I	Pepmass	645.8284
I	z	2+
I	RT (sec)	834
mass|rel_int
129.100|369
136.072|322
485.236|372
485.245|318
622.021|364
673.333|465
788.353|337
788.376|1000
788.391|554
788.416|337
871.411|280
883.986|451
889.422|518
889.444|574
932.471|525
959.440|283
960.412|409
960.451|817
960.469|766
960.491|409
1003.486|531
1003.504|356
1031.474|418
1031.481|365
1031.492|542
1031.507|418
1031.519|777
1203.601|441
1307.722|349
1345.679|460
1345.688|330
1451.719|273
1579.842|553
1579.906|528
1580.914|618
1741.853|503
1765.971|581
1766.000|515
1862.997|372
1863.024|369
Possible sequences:
#1 RSWTAADTAAQI 90%
Elemental formula: C55H87N17O19
Calculated mass: 1289.6364 Da
Bonds covered: 5 of 11
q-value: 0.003
Observed mass: 1289.642 Da
Order not fixed by the main ion series: R1-A6, Q11-I12
Assigned peaks: 673.33 b(6)+, 788.38 b(7)+, 871.41 b(8)-H2O+, 889.42 b(8)+, 932.47 a(9)+, 960.45 b(9)+, 1003.50 a(10)+, 1031.49 b(10)+

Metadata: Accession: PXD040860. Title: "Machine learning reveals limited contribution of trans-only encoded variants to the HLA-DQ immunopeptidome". The sample was prepared from Homo sapiens. Conditions of this sample: run type: fraction series; strain: IHW09060; material: HLA-homozygous B lymphoblastoid cells; medium: RPMI with 15% fetal bovine serum and sodium pyruvate; extract: HLA-DQ-bound peptides (SPVL3 antibody affinity eluate); fraction: RP-HPLC fraction 21. No protease step here; the peptides were measured undigested. Instrument | TripleTOF 5600.